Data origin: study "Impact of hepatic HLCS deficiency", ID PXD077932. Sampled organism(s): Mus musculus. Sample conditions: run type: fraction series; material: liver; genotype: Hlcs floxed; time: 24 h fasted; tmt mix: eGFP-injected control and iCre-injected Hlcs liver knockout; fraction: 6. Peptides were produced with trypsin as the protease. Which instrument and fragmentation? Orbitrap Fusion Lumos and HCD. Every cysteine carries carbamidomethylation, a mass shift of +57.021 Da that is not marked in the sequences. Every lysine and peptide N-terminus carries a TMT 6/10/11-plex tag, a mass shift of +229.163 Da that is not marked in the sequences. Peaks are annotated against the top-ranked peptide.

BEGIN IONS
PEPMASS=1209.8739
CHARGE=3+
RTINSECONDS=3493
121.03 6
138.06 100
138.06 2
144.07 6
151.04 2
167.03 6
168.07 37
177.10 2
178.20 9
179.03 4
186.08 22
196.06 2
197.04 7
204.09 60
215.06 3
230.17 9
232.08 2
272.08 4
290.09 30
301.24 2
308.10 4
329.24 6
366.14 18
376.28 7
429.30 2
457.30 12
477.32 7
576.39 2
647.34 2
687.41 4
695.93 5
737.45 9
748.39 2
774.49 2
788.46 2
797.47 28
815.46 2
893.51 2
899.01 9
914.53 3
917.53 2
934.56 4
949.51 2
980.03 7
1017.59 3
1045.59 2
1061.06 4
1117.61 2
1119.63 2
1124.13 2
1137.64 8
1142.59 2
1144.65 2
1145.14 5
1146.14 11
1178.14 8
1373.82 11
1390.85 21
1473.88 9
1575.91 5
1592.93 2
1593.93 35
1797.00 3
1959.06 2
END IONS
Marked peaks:
376.28,y1 +K
477.32,y2 +T
576.39,y3 +V
934.56,y6 +PFN
329.24,b1 +V
457.30,b2 +Q
815.46,b5 +PFN
914.53,b6 +V
917.53,y6-NH3
1045.59,y7-NH3
301.24,a1
429.30,a2
138.06,oxonium HexNAc fragment
144.07,oxonium HexNAc fragment
168.07,oxonium HexNAc-2H2O
186.08,oxonium HexNAc-H2O
204.09,oxonium HexNAc
290.09,oxonium NeuGc-H2O
308.10,oxonium NeuGc
366.14,oxonium HexHexNAc
695.93,Y0^2
797.47,Y1^2
899.01,Y2^2
980.03,Y3^2
1061.06,Y4^2
1390.85,Y0
1593.93,Y1
1797.00,Y2
1959.06,Y3
230.17,intact tag
Sequences that fit: {"VQPFN[Glycan:HexNAc4Hex5NeuGc2]VTK": "high, 90%"}
Modified residues: an N-glycan of composition HexNAc4Hex5NeuGc2 on N5
Chemical formula: C143[13C]8H245N19[15N]2O79
Theoretical neutral mass: 3626.6009 Da
Cleavages seen: 5 of 7
Species: Mus musculus
Precursor neutral mass: 3626.600 Da
Order taken from the database: P3-N5